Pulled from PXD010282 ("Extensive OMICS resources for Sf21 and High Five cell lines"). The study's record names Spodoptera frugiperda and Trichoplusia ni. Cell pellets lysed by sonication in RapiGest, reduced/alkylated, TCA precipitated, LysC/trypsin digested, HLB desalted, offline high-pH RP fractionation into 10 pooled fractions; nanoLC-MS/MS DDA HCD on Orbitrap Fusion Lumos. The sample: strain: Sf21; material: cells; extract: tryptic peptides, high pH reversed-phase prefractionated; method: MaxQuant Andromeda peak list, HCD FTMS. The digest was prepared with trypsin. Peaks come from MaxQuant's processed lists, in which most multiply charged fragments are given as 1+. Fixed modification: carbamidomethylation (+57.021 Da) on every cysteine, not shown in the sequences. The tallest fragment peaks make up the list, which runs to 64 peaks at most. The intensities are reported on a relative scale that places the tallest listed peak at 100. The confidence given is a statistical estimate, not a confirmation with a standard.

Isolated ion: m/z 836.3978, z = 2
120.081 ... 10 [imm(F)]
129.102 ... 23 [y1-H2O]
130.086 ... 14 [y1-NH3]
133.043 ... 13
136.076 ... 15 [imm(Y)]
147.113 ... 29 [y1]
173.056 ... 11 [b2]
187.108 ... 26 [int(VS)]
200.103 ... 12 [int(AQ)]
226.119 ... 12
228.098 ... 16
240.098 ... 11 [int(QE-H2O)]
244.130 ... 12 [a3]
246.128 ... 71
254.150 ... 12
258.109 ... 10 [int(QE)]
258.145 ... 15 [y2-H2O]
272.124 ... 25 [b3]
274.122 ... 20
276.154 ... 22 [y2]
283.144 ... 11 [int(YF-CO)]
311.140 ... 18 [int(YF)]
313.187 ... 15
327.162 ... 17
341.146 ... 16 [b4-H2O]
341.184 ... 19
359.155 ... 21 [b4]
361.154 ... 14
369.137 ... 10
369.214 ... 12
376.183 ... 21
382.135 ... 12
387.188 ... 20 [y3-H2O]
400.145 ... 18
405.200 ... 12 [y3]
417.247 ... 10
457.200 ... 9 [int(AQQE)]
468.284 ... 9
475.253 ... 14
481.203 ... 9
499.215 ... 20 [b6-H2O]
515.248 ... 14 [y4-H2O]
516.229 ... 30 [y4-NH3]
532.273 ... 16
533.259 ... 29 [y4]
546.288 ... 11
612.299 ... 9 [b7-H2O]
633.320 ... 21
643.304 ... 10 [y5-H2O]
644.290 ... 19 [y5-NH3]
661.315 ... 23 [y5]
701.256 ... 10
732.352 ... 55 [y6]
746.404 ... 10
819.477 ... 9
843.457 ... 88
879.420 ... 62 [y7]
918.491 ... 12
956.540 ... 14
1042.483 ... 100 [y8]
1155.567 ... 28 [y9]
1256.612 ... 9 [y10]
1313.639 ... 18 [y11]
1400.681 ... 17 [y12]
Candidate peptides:
* GDVSGTIYFAQQEEK (99%)
PTMs: none; Precursor mass error: +1.4 ppm; Share of listed intensity explained: 60%; Bonds covered: 13 of 14; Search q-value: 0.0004; Residues whose order the peaks leave open: G1-D2